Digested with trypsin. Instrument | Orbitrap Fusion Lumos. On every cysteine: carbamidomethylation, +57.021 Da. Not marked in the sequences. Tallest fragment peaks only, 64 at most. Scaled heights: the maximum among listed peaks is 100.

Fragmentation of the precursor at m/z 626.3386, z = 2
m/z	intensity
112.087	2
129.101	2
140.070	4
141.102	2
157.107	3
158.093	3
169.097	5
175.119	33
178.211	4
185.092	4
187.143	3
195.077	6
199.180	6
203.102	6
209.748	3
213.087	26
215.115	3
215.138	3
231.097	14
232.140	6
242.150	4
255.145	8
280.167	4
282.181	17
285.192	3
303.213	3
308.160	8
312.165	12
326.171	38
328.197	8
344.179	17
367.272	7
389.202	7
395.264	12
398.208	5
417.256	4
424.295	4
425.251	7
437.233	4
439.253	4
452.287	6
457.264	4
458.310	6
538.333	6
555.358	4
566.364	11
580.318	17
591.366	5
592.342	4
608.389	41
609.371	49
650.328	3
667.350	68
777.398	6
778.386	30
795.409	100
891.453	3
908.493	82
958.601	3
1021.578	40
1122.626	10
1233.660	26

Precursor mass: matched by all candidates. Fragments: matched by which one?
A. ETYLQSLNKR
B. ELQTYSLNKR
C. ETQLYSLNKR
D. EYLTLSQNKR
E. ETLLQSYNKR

E fits best. b and y ions matched: 6 for A, 4 for B, 6 for C, 4 for D and 13 for E.

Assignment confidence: almost certain, 99%
Assignments:
y1 +R: 175.12
y2 +K: 303.21
y3 +N: 417.26
y4 +Y: 580.32
y5 +S: 667.35
y6 +Q: 795.41
y6²⁺: 398.21
y7 +L: 908.49
y8 +L: 1021.58
y9 +T: 1122.63
b2 +ET: 231.10
b3 +L: 344.18
b4 +L: 457.26
y1-H2O: 157.11
y1-NH3: 158.09
y5-NH3: 650.33
y6-H2O: 777.40
y6-NH3: 778.39
y6-H2O²⁺: 389.20
b2-H2O: 213.09
b3-H2O: 326.17
b4-H2O: 439.25
a2: 203.10
TL-CO internal: 187.14
TL internal: 215.14
LQ internal: 242.15
imm. R-NH3: 112.09